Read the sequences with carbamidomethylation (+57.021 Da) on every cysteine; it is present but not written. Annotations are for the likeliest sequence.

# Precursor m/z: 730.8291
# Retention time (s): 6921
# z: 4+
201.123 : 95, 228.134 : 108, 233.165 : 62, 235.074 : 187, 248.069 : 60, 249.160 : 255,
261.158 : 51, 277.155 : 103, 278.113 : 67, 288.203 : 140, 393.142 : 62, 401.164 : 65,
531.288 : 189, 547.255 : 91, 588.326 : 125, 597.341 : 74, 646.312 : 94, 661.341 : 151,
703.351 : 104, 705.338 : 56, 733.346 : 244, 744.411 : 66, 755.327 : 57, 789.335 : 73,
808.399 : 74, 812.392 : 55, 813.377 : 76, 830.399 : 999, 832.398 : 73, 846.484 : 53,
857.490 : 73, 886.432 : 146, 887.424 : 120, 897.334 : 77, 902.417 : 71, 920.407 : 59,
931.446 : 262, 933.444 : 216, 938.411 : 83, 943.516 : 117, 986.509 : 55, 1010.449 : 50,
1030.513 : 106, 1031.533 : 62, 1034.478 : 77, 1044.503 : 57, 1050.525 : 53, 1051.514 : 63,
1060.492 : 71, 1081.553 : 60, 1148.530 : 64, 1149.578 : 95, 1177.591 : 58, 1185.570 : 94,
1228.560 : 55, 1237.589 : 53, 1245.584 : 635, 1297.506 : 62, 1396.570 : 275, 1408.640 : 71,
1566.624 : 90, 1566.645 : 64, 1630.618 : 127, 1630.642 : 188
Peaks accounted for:
ion	m/z
y2 +LR	288.203
y4 +NE	531.288
y5 +D	646.312
y6 +S	733.346
y7 +P	830.399
y8 +T	931.446
y9 +V	1030.513
y10 +F	1177.591
b2 +SM[Oxidation]	235.074
b14	1630.642
y7-H2O	812.392
y7-NH3	813.377
b14-CH4SO	1566.645
int VDDA	401.164
Sequence: SM[Oxidation]VDDAVFCHSHNNLFVTPSDNELR
Probability correct: 90%
Lower-ranked matches: none found
Modifications: oxidation on M2 | Molecular formula: C123H186N36O43S2 | Calculated monoisotopic mass: 2919.2916 Da | Precursor error: -1.5 ppm | Intensity explained: 35% | Bonds covered: 10 of 24

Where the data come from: The sample material stems from Schistosoma mansoni. Experimental condition: material: male posterior third (back end); time: adult, 45 days after mouse infection; sex: male. Peptides were generated by digestion with trypsin.